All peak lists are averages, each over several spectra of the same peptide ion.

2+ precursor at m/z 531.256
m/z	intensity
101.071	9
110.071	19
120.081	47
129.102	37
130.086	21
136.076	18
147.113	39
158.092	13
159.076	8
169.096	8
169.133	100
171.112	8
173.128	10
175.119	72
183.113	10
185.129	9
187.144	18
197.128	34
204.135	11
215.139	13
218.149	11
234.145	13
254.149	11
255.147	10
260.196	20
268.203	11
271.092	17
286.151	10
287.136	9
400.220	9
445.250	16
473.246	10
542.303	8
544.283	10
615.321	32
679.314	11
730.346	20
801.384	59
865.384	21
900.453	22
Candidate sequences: {"PVADAASM[Oxidation]QR": 0.90}
Modified residues: oxidation on M8
Chemical formula: C42H72N14O16S
Monoisotopic mass: 1060.4971 Da
Source protein: Outer membrane protein assembly factor BamC (bamC, P0A903)
Location: 187-196
Protein's organism: Escherichia coli
Assigned peaks: 101.07: Imm-Q, 158.09: y1-NH3, 169.13: a2, 175.12: y1, 197.13: b2, 286.15: y2-NH3, 473.25: y4-CH4SO, 544.28: y5-CH4SO, 615.32: y6-CH4SO, 679.31: y6, 730.35: y7-CH4SO, 801.38: y8-CH4SO, 865.38: y8, 900.45: y9-CH4SO

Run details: Organism(s): Escherichia coli. Method used for fragmentation: HCD.